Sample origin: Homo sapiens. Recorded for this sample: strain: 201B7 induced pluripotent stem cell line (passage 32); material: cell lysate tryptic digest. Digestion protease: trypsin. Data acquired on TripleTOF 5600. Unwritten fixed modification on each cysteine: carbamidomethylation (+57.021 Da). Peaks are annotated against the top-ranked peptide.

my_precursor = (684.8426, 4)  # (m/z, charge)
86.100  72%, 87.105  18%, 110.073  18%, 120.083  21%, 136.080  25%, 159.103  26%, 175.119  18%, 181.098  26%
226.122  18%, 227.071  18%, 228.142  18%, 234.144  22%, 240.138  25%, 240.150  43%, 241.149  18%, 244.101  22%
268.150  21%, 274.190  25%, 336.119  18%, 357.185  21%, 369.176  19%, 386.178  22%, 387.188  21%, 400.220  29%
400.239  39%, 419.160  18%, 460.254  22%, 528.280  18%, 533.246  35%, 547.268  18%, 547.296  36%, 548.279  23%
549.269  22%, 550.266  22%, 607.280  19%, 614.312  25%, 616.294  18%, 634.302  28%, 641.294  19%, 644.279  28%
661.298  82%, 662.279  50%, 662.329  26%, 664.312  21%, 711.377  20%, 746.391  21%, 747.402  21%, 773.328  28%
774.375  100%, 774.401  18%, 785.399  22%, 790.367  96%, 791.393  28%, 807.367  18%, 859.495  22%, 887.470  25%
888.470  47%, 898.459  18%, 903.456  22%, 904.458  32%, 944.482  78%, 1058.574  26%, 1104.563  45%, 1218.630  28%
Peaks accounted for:
  175.119 y1
  274.190 y2
  460.254 y4
  790.367 y7
  903.456 y8
  136.080 b2²⁺
  386.178 b3
  533.246 b4
  661.298 b5
  774.401 b6
  887.470 b7
  944.482 b8
  773.328 y7-NH3
  644.279 b5-NH3
  746.391 a6
  336.119 int. DGY
  120.083 F immonium
Leading candidate: RNDFQLIGIQDGYLSLLQDSGEVR (very high)
Chemical formula: C119H190N34O40; Monoisotopic mass: 2735.3879 Da; Bonds covered: 12 of 23; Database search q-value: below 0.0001; From protein: Eukaryotic translation initiation factor 5A-1 (EIF5A, P63241); Residues the ladder does not order: R1-N2, I9-L16, Q18-S20, G21-E22